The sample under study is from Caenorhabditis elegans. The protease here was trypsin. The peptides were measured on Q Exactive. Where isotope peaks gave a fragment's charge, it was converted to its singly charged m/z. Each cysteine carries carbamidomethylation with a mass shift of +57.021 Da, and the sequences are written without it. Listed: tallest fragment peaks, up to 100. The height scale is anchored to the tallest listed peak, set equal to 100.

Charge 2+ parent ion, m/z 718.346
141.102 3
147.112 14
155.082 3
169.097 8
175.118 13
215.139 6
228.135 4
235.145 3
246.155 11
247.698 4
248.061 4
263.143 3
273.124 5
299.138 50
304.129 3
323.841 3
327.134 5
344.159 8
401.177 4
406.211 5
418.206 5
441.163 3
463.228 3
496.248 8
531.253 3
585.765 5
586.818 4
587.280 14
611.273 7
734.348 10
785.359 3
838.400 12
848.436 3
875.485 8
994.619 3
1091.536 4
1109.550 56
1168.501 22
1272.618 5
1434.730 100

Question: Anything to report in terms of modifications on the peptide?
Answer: No, none.

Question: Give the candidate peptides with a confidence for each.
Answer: YYGTINLDYASR
P(correct): 0.99

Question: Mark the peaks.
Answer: 175.118 y1, 299.138 a2, 327.134 b2, 496.248 y4, 611.273 y5, 838.400 y7, 1091.536 y10-H2O, 1109.550 y10, 1272.618 y11

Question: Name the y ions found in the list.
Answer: y1, y4, y5, y7, y10 and y11.